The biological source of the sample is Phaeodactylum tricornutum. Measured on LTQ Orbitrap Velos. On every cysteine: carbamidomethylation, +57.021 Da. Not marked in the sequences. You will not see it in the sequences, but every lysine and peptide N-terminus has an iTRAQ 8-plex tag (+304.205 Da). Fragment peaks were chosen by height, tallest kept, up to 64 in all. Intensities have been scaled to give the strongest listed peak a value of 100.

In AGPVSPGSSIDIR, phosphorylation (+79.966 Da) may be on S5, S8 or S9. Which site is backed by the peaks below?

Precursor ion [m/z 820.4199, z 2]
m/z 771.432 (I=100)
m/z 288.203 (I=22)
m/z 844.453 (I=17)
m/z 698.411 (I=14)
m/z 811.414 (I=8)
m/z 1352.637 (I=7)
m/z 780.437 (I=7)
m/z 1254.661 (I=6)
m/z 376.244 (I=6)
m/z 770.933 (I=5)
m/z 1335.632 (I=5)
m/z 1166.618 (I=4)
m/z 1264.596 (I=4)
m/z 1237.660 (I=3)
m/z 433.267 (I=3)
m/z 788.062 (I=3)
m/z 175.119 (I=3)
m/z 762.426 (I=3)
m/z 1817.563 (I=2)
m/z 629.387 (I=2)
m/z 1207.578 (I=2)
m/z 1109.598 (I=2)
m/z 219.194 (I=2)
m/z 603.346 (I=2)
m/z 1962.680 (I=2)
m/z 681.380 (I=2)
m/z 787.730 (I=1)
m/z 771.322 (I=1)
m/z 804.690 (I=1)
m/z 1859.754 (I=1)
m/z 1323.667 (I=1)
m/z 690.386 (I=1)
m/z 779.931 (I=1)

It is S5, and not S8, that fits y6 at 690.386 and y8 at 844.453. S5 accounts for y5 at 603.346, y6 at 690.386 and y8 at 844.453, which S9 cannot do. Site: S5. Peptide: AGPVS(+79.97)PGSSIDIR.

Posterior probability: 99%
Peak identities:
771.432	precursor-H3PO4^2+
288.203	y2
844.453	y8
698.411	b5-H3PO4
811.414	precursor-H2O^2+
1352.637	b11
1254.661	b11-H3PO4
376.244	b1
1166.618	y12-H3PO4
1264.596	y12
433.267	b2
175.119	y1
629.387	b4
1207.578	y11
1109.598	y11-H3PO4
603.346	y5
690.386	y6